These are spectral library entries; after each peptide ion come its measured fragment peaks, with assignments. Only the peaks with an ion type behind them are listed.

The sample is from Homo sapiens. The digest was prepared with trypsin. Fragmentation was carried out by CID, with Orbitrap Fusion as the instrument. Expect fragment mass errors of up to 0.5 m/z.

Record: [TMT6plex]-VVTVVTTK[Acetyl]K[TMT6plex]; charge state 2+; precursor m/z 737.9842
{301.17, 17} (a1)
{329.26, 45} (b1)
{376.23, 46} (y1)
{400.28, 6} (a2)
{428.24, 41} (b2)
{511.32, 9} (b3-H2O)
{529.34, 46} (b3)
{546.45, 34} (y2)
{610.34, 25} (b4-H2O)
{628.40, 62} (b4)
{647.45, 32} (y3)
{699.48, 8} (a5)
{727.39, 56} (b5)
{728.93, 60} (precursor-H2O^2)
{748.47, 73} (y4)
{828.51, 25} (b6)
{847.52, 100} (y5)
{848.54, 9} (y5 iso1)
{911.57, 14} (b7-H2O)
{929.62, 8} (b7)
{946.65, 35} (y6)
{947.57, 5} (y6 iso1)
{1047.74, 69} (y7)
{1081.57, 14} (b8-H2O)
{1099.71, 8} (b8)
{1146.79, 79} (y8)
Confidence: 0.99

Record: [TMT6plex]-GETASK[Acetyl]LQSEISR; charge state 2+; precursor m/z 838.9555
{287.20, 6} (b1)
{375.22, 25} (y3)
{376.36, 7} (y3 iso1)
{388.21, 11} (a2)
{416.32, 48} (b2)
{489.21, 8} (a3)
{504.32, 6} (y4)
{517.26, 25} (b3)
{543.92, 9} (b8^2)
{560.39, 8} (a4)
{573.49, 7} (y5-H2O)
{588.29, 32} (b4)
{591.19, 16} (y5)
{647.41, 7} (a5)
{701.38, 6} (y6-H2O)
{719.32, 20} (y6)
{827.40, 8} (b6-H2O)
{830.11, 100} (precursor-H2O^2)
{832.43, 15} (y7)
{845.58, 44} (b6)
{958.61, 49} (b7)
{1002.63, 19} (y8)
{1086.65, 38} (b8)
{1089.56, 51} (y9)
{1160.67, 30} (y10)
{1173.73, 13} (b9)
{1243.66, 5} (y11-H2O)
{1261.76, 56} (y11)
{1262.81, 5} (y11 iso1)
{1284.62, 10} (b10-H2O)
{1302.78, 32} (b10)
{1303.91, 6} (b10 iso1)
{1390.88, 14} (y12)
{1415.81, 16} (b11)
{1502.89, 16} (b12)
{1503.75, 5} (b12 iso1)
Confidence: 0.99

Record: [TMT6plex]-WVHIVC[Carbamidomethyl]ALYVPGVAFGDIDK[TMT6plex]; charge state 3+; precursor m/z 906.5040
{376.33, 13} (y1)
{548.32, 16} (b7^2)
{604.93, 38} (b8^2)
{624.56, 39} (y10^2 or a3)
{686.54, 77} (b9^2)
{736.19, 100} (b10^2)
{776.48, 11} (y5)
{813.19, 10} (b12^2)
{847.54, 8} (y14^2)
{862.52, 19} (b13^2)
{898.34, 7} (b14^2)
{923.54, 8} (y6)
{971.48, 8} (b15^2)
{994.53, 17} (y7)
{995.66, 13} (y7 iso1)
{1000.08, 11} (b16^2)
{1114.40, 10} (b18^2)
{1247.72, 48} (y10)
{1248.80, 22} (y10 iso1)
{1470.91, 15} (b10)
{1471.98, 11} (b10 iso1)
Confidence: 0.99

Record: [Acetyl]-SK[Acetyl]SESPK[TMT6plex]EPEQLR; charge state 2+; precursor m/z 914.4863
{282.21, 6} (b2-H2O)
{416.28, 15} (y3)
{613.47, 39} (y8^2)
{642.32, 100} (y5)
{643.41, 13} (y5 iso1)
{647.99, 12} (y9-H2O^2)
{656.91, 82} (y9^2)
{721.44, 17} (y10^2)
{764.90, 24} (y11^2)
{771.37, 17} (y6)
{850.04, 19} (y12^2)
{905.52, 38} (precursor-H2O^2)
{1057.67, 18} (b7)
{1128.74, 8} (y7)
{1186.74, 79} (b8)
{1208.80, 7} (y8-NH3)
{1225.95, 27} (y8)
{1312.91, 16} (y9)
{1384.85, 4} (a10)
{1412.95, 15} (b10)
{1529.02, 7} (y11)
{1540.92, 8} (b11)
{1653.99, 7} (b12)
Confidence: 0.99

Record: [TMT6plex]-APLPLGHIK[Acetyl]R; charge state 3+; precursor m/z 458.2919
{175.09, 6} (y1)
{298.33, 29} (y4^2)
{301.20, 10} (b1)
{304.81, 19} (b4^2)
{326.93, 29} (y5^2)
{345.29, 16} (y2)
{432.06, 58} (y7^2)
{452.63, 41} (precursor-H2O^3)
{511.31, 100} (b3)
{512.41, 22} (b3 iso1)
{595.40, 21} (y4)
{596.50, 5} (y4 iso1)
{652.27, 42} (y5)
{653.34, 17} (y5 iso1)
{721.38, 12} (b5)
{722.50, 6} (b5 iso1)
{765.43, 10} (y6)
{778.50, 16} (b6)
{779.47, 8} (b6 iso1)
{862.49, 4} (y7)
Confidence: 0.99

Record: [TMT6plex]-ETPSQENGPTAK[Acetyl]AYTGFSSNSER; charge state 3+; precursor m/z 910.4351
{391.34, 14} (y3)
{505.28, 21} (y4)
{592.20, 43} (y5)
{593.31, 11} (y5 iso1)
{671.44, 12} (b11^2)
{679.27, 73} (y6)
{680.22, 20} (y6 iso1)
{694.85, 9} (y12^2)
{756.58, 79} (b12^2)
{781.19, 20} (y14^2)
{792.16, 93} (b13^2)
{826.46, 43} (y7)
{829.80, 42} (y15^2)
{858.29, 41} (y16^2)
{873.58, 49} (b14^2)
{883.41, 100} (y8)
{884.42, 38} (y8 iso1)
{901.46, 25} (b6)
{924.27, 20} (b15^2)
{943.73, 43} (b16-H2O^2)
{952.74, 12} (b16^2)
{984.53, 64} (y9)
{985.50, 19} (y9 iso1)
{1015.66, 40} (b7)
{1026.39, 66} (b17^2)
{1069.75, 27} (b18^2)
{1072.51, 22} (b8)
{1170.44, 9} (b20^2)
{1213.79, 14} (b21^2)
{1218.61, 42} (y11)
{1219.68, 27} (y11 iso1)
{1270.68, 15} (b10)
{1324.65, 8} (b11-NH3)
{1341.67, 37} (b11)
{1342.72, 15} (b11 iso1)
{1388.72, 14} (y12)
{1389.77, 9} (y12 iso1)
{1511.87, 11} (b12)
{1512.95, 9} (b12 iso1)
{1582.87, 11} (b13)
Confidence: 0.99